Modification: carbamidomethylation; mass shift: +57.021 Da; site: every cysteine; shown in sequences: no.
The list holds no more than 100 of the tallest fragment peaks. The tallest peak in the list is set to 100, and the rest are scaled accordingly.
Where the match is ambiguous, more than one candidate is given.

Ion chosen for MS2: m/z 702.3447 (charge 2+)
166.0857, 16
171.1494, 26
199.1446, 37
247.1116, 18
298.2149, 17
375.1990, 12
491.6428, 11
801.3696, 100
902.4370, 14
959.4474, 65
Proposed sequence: VVVM[Oxidation]GTPAEEGGGGK
How sure: 90%
Modifications: oxidation on M4
Precursor mass error: -1.0 ppm
Bond coverage: 6 of 14
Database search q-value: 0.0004
Source protein: Peptidase M20 domain-containing protein 2 (BV898_16770, A0A9X6RLY9)
Position in protein: 16-30
Organism: Hypsibius exemplaris
Measured neutral mass: 1402.675 Da
Residues the ladder does not order: P7-E10, G11-K15
Peak annotations: 171.1494 a2 | 199.1446 b2 | 247.1116 int. VM[Oxidation] | 298.2149 b3 | 375.1990 y5 | 801.3696 y9 | 902.4370 y10 | 959.4474 y11

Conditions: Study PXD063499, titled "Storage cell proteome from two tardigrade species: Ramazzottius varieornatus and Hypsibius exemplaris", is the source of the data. Organisms in this study: Ramazzottius varieornatus and Hypsibius exemplaris. Experimental condition: material: storage cells; treatment: starved 48 h. Protein digestion was performed with trypsin. How were the spectra acquired? On Orbitrap Exploris 480, using HCD.